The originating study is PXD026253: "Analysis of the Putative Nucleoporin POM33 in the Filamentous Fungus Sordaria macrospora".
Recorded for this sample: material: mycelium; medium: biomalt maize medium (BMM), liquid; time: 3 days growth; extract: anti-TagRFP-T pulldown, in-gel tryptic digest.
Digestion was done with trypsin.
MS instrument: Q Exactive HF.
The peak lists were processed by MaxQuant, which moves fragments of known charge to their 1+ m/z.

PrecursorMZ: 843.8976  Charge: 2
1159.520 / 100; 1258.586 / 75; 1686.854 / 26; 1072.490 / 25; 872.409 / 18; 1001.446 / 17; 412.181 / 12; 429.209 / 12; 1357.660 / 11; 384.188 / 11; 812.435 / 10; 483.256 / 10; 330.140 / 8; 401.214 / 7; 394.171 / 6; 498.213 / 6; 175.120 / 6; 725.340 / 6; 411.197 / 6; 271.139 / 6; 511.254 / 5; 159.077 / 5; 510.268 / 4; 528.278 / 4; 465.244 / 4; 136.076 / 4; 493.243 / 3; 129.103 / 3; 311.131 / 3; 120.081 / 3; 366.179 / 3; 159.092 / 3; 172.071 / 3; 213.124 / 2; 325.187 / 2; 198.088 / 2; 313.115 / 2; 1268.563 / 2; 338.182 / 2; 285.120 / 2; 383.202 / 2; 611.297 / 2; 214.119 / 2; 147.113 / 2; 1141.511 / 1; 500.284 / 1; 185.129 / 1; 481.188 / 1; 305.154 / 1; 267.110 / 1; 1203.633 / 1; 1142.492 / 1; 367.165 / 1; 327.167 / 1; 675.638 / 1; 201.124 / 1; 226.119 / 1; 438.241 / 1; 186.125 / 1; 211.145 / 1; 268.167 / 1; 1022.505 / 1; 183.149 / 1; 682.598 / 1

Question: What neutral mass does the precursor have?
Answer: It comes to 1685.781 Da, via (m/z − 1.00728) × 2.

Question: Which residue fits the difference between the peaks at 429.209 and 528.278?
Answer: gap=99.069; residue=valine (V); residue mass=99.068

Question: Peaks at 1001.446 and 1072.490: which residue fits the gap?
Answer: The difference is 71.044, which corresponds to alanine (A), residue mass 71.037.

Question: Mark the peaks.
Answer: 1159.520 [y9], 1258.586 [y10], 1072.490 [y8], 872.409 [y6], 1001.446 [y7], 412.181 [b5-NH3], 429.209 [b5], 1357.660 [y11], 330.140 [b4], 401.214 [a5], 498.213 [y3], 175.120 [y1], 725.340 [y5], 411.197 [b5-H2O], 271.139 [int. GNV], 511.254 [b6-NH3], 159.077 [b2], 510.268 [b6-H2O], 528.278 [b6], 136.076 [Imm-Y], 120.081 [Imm-F], 172.071 [int. GN], 198.088 [b3-H2O], 313.115 [b4-NH3], 338.182 [y2], 611.297 [y4], 214.119 [int. NV], 1141.511 [y9-H2O], 500.284 [a6], 481.188 [y3-NH3], 1142.492 [y9-NH3], 186.125 [int. NV-CO]

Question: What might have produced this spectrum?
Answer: GTGNVVSAEFNLC[+57.0215]YR
Confidence: confident, 99%

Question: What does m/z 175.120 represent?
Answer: The identity of the m/z 175.120 peak is y1: the last residue (R), charge 1+.